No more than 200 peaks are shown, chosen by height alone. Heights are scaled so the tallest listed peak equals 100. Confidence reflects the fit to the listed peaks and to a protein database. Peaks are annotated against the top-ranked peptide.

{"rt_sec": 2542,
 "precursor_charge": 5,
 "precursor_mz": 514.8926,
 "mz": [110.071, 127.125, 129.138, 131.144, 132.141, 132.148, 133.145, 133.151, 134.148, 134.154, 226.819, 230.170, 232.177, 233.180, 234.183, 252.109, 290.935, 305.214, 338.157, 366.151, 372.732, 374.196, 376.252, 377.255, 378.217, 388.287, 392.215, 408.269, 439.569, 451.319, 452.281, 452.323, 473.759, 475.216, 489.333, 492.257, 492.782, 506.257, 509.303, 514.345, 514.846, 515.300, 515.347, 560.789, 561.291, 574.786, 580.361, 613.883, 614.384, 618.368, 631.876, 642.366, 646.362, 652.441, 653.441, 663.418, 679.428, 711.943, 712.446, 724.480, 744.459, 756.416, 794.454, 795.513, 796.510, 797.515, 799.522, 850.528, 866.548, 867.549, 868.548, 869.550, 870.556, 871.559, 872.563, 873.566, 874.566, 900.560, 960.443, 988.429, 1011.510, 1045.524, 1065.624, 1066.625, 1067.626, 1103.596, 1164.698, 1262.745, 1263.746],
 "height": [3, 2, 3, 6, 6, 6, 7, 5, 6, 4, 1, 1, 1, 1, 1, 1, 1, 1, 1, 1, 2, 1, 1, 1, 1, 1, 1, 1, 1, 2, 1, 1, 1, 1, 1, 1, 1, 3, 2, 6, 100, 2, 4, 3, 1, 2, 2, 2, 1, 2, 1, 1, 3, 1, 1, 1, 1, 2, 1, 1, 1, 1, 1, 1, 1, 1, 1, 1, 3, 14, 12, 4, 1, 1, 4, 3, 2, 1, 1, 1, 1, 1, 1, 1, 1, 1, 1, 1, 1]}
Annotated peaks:
ion	m/z
y1	451.319
y2	580.361
y3	679.428
y4	794.454
y5^2	613.883
y6^2	663.418
y7^2	711.943
y12^3	642.366
b1	452.281
b2	509.303
b3	646.362
b4^2	392.215
b7	1011.510
b7^2	506.257
b8^2	574.786
a3	618.368
int(HGG)	252.109
int(HGGN)	366.151
int(PVK[TMTpro]D)	744.459
immonium H	110.071
whole tag	305.214
tag reporter	127.125
tag reporter	129.138
tag reporter	131.144
tag reporter	132.141
tag reporter	132.148
tag reporter	133.145
tag reporter	133.151
tag reporter	134.148
tag reporter	134.154
y1 M+1	452.323
y5^2 M+1	614.384
y7^2 M+1	712.446
Hits: {"[TMTpro]-FGHHGGNHPVK[TMTpro]DVEK[TMTpro]": 0.99}
Chemical formula: C97[13C]21H183N27[15N]6O30
Precursor mass error: -2.7 ppm
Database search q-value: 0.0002

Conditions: Digestion was done with trypsin. The experiment used Orbitrap Fusion Lumos as its mass spectrometer.